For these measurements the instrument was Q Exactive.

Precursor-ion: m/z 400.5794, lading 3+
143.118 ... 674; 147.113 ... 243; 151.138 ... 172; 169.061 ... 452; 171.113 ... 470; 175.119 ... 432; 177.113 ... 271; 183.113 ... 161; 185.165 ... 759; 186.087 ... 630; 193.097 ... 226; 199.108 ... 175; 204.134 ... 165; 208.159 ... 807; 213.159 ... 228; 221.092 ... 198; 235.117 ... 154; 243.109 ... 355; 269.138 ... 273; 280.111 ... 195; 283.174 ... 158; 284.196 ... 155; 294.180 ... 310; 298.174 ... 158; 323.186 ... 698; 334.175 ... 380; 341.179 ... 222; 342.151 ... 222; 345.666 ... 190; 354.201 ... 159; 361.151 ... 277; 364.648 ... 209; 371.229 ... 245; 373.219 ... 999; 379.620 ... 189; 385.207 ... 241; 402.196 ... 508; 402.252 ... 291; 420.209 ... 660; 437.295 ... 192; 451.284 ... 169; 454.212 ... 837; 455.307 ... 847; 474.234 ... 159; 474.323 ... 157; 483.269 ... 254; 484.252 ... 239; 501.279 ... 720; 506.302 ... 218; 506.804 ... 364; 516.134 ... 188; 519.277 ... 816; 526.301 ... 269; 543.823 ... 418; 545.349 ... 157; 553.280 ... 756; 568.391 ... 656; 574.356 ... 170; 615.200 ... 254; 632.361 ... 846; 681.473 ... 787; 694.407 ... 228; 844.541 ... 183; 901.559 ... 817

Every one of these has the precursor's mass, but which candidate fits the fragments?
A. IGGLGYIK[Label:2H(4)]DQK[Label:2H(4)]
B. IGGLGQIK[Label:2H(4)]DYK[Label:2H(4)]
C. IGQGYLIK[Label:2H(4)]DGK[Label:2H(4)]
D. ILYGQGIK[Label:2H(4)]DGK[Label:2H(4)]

Answer: C, IGQGYLIK[Label:2H(4)]DGK[Label:2H(4)]. Looking at matched b and y ions, we get 3 for A, 4 for B, 11 for C and 7 for D.

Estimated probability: 99%
Peak assignments:
  143.118 a2
  151.138 y1
  171.113 b2
  208.159 y2
  243.109 int GQG
  323.186 y3
  334.175 int GYL
  437.295 y4-H2O
  451.284 y8++
  455.307 y4
  474.323 int LIK[Label:2H(4)]D
  506.302 y9-H2O++
  506.804 y9-NH3++
  543.823 y10++
  568.391 y5
  681.473 y6
  844.541 y7
  901.559 y8